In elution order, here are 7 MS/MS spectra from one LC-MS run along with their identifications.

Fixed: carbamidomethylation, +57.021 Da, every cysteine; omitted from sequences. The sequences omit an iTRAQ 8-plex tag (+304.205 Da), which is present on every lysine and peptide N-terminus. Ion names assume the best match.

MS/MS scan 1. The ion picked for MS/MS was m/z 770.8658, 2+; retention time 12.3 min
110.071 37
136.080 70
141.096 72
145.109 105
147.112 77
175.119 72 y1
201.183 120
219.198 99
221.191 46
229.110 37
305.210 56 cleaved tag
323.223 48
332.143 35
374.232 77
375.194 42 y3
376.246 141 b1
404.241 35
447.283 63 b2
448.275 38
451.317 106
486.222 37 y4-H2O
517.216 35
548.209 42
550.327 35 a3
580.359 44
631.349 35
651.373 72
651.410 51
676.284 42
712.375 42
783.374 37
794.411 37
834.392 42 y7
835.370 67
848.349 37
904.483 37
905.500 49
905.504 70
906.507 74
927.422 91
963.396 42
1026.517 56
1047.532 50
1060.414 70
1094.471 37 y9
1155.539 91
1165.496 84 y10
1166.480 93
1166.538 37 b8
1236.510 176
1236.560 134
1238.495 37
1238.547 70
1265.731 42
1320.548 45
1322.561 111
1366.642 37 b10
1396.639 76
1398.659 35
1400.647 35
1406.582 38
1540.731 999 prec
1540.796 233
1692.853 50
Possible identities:
1) AAMEMQAEAER: 0.90
Theoretical neutral mass: 1539.7328 Da

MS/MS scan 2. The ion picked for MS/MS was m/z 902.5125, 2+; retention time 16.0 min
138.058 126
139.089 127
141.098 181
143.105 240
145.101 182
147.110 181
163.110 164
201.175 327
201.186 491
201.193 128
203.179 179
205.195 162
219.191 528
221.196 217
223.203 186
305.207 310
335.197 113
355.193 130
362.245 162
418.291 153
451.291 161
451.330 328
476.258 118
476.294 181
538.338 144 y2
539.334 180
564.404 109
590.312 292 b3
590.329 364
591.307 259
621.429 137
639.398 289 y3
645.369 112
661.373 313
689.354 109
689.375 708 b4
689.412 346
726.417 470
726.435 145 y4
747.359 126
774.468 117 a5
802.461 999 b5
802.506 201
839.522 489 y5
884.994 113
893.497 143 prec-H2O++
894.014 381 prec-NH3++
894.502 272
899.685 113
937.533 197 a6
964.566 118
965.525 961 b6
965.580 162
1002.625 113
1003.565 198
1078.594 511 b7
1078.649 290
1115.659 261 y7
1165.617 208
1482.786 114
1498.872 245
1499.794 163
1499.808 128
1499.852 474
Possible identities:
1) GNNVLYISTSK: 0.99
Theoretical neutral mass: 1803.0352 Da

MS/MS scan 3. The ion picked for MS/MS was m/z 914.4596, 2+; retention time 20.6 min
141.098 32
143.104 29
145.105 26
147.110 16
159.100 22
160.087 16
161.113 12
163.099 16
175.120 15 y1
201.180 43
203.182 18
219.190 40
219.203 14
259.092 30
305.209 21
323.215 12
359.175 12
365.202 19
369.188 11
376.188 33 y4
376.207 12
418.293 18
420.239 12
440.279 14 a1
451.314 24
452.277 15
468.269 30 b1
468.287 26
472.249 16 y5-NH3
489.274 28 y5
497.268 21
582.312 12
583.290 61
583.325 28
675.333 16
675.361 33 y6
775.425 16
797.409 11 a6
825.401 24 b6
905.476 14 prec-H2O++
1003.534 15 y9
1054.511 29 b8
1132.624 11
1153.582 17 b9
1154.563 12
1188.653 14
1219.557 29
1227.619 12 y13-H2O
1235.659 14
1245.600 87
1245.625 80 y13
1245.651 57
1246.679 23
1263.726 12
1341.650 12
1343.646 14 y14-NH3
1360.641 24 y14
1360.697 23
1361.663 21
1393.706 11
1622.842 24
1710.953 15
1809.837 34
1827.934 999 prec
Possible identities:
1) YDGGGATQVWLGSGR: 0.99
Theoretical neutral mass: 1826.9218 Da

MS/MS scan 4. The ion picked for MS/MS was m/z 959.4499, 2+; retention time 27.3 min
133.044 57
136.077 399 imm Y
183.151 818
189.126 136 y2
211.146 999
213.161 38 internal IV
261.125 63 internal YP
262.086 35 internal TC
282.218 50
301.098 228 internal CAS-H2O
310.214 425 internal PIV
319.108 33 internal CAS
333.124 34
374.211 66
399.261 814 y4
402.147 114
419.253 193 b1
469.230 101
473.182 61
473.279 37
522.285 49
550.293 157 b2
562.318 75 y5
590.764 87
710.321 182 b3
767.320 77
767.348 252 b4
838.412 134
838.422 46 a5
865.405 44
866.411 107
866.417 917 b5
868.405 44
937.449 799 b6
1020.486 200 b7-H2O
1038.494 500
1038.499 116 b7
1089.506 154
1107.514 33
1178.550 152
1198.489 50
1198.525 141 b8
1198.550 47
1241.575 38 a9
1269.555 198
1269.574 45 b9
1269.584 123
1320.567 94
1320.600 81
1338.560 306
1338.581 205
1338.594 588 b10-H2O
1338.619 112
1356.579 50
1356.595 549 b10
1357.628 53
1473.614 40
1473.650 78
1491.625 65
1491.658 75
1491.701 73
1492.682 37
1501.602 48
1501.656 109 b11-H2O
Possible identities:
1) NMCGVATCASYPIVA: 0.99
Theoretical neutral mass: 1916.9101 Da

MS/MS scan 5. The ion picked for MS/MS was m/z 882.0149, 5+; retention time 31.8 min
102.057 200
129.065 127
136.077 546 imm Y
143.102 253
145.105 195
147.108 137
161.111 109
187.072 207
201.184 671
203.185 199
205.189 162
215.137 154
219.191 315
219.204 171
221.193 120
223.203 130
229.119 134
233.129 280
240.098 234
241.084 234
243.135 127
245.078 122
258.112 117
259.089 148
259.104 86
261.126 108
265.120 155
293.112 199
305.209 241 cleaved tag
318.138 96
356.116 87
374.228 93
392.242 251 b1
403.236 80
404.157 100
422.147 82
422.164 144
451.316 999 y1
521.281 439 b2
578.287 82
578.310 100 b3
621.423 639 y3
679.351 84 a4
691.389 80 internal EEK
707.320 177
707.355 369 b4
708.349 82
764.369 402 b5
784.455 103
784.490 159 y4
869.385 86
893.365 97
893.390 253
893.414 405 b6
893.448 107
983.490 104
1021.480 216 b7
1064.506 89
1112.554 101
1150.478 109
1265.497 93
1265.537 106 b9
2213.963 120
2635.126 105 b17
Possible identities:
1) SEGEGEQEDEEEEKYEEYEVELEQPYGIK: 0.90
Theoretical neutral mass: 4405.0901 Da

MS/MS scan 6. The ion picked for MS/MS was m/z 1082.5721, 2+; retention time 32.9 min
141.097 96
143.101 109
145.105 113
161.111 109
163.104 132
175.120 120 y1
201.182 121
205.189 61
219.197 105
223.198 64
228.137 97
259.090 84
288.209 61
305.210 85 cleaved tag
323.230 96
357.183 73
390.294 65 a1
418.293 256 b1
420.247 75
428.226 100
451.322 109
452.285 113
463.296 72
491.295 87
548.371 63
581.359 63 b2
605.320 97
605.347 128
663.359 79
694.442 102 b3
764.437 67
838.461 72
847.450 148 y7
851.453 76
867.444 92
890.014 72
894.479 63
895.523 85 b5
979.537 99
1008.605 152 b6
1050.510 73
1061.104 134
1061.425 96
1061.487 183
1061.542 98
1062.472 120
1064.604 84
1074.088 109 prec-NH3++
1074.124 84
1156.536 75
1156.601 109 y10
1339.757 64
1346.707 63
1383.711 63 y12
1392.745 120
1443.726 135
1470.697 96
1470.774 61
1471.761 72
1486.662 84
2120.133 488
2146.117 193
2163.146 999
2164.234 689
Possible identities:
1) IYISNLPPDVTTEELR: 0.99
Theoretical neutral mass: 2163.1730 Da; Protein match: Transcription initiation factor TFIID subunit 15b (Ahy_B01g051716, A0A445AMM9)

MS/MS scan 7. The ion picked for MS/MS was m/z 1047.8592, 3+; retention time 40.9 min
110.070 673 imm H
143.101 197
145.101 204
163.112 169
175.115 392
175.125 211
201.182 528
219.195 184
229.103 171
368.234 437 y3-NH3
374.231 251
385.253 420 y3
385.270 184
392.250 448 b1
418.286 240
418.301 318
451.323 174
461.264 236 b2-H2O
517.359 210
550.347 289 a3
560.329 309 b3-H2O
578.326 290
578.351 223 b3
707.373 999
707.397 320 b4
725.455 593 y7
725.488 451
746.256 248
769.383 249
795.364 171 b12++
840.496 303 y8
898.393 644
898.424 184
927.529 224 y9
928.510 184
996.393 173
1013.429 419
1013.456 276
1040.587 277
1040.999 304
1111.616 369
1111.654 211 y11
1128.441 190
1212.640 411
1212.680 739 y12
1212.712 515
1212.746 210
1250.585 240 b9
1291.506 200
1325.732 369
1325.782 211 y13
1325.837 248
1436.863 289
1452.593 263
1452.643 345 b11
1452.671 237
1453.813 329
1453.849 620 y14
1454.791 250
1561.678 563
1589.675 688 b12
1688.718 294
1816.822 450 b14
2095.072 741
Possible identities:
1) SSVEPMGEESDHVQITALSDALGVPIR: 0.99
Theoretical neutral mass: 3140.5966 Da

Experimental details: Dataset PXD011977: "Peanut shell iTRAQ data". Species: Arachis hypogaea. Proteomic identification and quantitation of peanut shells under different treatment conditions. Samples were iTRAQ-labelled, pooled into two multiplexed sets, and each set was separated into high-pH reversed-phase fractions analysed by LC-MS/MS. Recorded for this sample: run type: fraction series; material: shell; extract: high-pH reversed-phase peptide fraction; itraq channels: mixed treatment conditions. The proteins were cleaved with trypsin. Spectra from TripleTOF 5600.